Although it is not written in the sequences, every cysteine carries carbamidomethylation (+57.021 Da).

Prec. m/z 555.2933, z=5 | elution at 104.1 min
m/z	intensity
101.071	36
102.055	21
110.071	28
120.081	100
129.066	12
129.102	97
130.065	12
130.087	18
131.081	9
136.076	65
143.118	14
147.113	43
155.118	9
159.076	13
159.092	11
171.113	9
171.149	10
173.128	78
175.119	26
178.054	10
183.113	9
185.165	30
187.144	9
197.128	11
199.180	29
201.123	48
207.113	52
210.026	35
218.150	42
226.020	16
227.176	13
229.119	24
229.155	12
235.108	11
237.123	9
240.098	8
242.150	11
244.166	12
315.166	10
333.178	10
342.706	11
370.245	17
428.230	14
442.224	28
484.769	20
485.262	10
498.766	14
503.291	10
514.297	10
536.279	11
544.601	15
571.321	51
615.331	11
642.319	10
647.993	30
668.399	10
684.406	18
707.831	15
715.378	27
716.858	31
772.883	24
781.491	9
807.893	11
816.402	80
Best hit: KQISNLQQSISDAEQRGENALKDAK via the M+1 peak (probable)
Elemental formula: C114H195N37O43 | Theoretical neutral mass: 2770.4209 Da | Intensity explained: 46% | Residues whose order the peaks leave open: K1-I3, S4-N5, Q7-I10, A13-E14, Q15-K22
Explained peaks:
101.071	36	imm Q
102.055	21	imm E
110.071	28	n/a
120.081	100	b2-H2O++
129.066	12	n/a
129.102	97	y1-H2O
130.065	12	n/a
130.087	18	y1-NH3
131.081	9	n/a
136.076	65	n/a
143.118	14	n/a
147.113	43	y1
155.118	9	n/a
159.076	13	n/a
159.092	11	n/a
171.113	9	n/a
171.149	10	n/a
173.128	78	n/a
175.119	26	n/a
178.054	10	n/a
183.113	9	n/a
185.165	30	n/a
187.144	9	n/a
197.128	11	n/a
199.180	29	n/a
201.123	48	y2-NH3
207.113	52	n/a
210.026	35	n/a
218.150	42	y2
226.020	16	n/a
227.176	13	n/a
229.119	24	n/a
229.155	12	n/a
235.108	11	n/a
237.123	9	n/a
240.098	8	n/a
242.150	11	n/a
244.166	12	n/a
315.166	10	y3-H2O
333.178	10	y3
342.706	11	b6++
370.245	17	b3
428.230	14	n/a
442.224	28	n/a
484.769	20	n/a
485.262	10	n/a
498.766	14	n/a
503.291	10	n/a
514.297	10	n/a
536.279	11	n/a
544.601	15	y15+++
571.321	51	b5
615.331	11	y11++
642.319	10	n/a
647.993	30	n/a
668.399	10	n/a
684.406	18	b6
707.831	15	n/a
715.378	27	y13++
716.858	31	n/a
772.883	24	y14++
781.491	9	n/a
807.893	11	y15-NH3++
816.402	80	y15++

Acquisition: Taxon: Homo sapiens. The study explains cell-type-specific proliferative responses to erythropoietin through the abundance of AKT and ERK pathway proteins, combining quantitative measurements with mathematical modelling. This dataset is a label-free, proteome-wide quantification of unstimulated primary human erythroid progenitor (CFU-E) cells from three healthy donors. Copy numbers were estimated with the proteomic ruler method to parameterise the model. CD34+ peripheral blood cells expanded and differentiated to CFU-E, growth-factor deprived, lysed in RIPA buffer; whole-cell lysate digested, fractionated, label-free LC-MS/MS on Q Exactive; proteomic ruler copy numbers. Proteolysis was carried out with trypsin. The data were collected using HCD fragmentation.